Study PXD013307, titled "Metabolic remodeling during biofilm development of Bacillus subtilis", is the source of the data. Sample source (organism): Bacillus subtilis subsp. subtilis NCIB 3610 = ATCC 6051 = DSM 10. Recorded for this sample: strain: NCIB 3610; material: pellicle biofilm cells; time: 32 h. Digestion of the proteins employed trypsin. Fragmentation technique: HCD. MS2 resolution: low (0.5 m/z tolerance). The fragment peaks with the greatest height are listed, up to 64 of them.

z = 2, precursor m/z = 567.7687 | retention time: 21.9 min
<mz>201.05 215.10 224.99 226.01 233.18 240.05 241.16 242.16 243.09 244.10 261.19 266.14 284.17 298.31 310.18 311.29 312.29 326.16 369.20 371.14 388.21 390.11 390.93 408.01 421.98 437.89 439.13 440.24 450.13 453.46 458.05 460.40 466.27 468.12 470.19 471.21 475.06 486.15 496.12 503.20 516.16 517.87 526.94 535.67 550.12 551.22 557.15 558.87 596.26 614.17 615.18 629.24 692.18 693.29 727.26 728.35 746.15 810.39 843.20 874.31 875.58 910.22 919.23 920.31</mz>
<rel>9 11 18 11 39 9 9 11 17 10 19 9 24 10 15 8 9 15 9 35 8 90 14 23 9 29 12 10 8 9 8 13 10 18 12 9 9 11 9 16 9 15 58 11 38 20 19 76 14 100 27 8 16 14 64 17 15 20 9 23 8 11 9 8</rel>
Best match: EMM[Oxidation]LGSVSHK
Posterior probability: 0.99
Precursor error: +1.7 ppm
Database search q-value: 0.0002
Protein: Universal stress protein YxiE (yxiE, P42297)
Residues: 126-135
Neutral mass: 1133.523 Da
Residues whose order the peaks leave open: E1-M2, H9-K10
Peak annotations: y2+ (284.17), y3+ (371.14), b3-H2O+ (390.11), b3-H2O+ 13C (390.93), b3+ (408.01), y4+ (470.19), y9++ or b4-H2O+ (503.20), y5+ (557.15), precursor-H2O++ (558.87), y6+ (614.17), y6+ 13C (615.18), y7+ (727.26), y7+ 13C (728.35), b7-H2O+ (746.15), y8+ (874.31)